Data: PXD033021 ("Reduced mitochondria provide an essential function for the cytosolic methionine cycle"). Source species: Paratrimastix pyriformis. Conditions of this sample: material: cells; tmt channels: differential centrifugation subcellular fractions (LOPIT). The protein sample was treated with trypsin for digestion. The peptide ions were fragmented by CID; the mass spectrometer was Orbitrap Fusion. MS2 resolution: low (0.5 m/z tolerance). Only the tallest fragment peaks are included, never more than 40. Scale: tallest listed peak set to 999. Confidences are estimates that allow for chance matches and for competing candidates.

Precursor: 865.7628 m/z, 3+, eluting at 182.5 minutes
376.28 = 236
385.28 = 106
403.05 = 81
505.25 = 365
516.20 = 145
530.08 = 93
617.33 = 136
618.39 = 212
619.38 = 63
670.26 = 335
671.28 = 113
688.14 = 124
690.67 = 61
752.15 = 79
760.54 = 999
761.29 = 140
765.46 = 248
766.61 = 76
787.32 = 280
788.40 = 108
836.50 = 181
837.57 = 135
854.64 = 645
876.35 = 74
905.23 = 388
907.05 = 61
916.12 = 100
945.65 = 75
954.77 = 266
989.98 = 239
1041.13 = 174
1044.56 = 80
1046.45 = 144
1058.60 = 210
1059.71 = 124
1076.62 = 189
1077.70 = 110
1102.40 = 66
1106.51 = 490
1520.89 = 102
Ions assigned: y1 +K[+229.1629] 376.28, y2 +E 505.25, y3 +I 618.39, y4 +F 765.46, y5 +A 836.50, y14 2+ 905.23, y15 2+ +V 954.77, b3 +[+42.0106]-AC[+57.0215]E 403.05, b4 +I 516.20, b5 +T 617.33, b6 +A 688.14, b7 +V 787.32, b17 2+ 916.12, b19 2+ +FI 1046.45, y15-H2O 2+ 945.65, b6-H2O 670.26, b17-H2O 2+ 907.05, y3 13C 619.38, b6-H2O 13C 671.28, y4 13C 766.61, b7 13C 788.40
Candidate sequences:
1) [+42.0106]-AC[+57.0215]EITAVNDDLDDATIAFIEK[+229.1629] (firm, 99%)
Mods: acetylation on the N-terminus, carbamidomethylation on C2 and a TMT 6/10/11-plex tag on K21
Formula: C109[13C]4H180N25[15N]O41S
Calculated monoisotopic mass: 2594.2625 Da
Precursor mass error: +1.6 ppm
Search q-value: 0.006